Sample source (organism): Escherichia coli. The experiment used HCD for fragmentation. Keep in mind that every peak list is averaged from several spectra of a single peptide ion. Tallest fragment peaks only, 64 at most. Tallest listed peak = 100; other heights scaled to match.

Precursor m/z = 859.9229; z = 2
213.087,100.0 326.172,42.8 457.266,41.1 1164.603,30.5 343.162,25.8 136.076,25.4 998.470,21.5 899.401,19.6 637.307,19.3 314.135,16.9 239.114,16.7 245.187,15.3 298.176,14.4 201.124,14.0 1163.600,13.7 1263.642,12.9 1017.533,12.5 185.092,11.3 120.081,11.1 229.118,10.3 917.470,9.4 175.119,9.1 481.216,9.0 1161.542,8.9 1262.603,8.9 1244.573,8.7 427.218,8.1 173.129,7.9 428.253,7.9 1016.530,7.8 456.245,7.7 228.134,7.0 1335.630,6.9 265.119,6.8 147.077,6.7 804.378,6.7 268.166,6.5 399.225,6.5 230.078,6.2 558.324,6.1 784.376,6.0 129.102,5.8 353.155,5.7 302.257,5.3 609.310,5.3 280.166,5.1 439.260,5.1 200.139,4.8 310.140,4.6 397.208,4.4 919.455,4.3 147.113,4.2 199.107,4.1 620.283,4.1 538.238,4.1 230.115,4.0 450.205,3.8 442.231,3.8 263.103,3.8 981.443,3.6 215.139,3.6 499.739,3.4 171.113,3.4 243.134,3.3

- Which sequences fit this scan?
  THNQGVFDVYTPDIL - near certain, 99%

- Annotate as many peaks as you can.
  120.081 = imm F, 136.076 = imm Y, 239.114 = b2, 245.187 = y2, 314.135 = int. TPD, 326.172 = int. PDI, 353.155 = b3, 427.218 = int. TPDI, 439.260 = y4-H2O, 450.205 = b8^2, 457.266 = y4, 481.216 = b4, 499.739 = b9^2, 538.238 = b5, 609.310 = a6, 620.283 = b6-NH3, 637.307 = b6, 784.376 = b7, 899.401 = b8, 917.470 = y8-H2O, 981.443 = b9-NH3, 998.470 = b9, 1161.542 = b10, 1163.600 = y10-H2O, 1244.573 = b11-H2O

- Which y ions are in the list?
  y2 and y4.

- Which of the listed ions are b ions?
  b2, b3, b4, b5, b6, b7, b8, b9 and b10.

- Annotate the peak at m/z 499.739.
  The signal at m/z 499.739 corresponds to b9^2, namely the first 9 residues (THNQGVFDV), charge 2+.

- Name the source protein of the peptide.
  Formate acetyltransferase 1 (pflB, P09373), residues 144 to 158.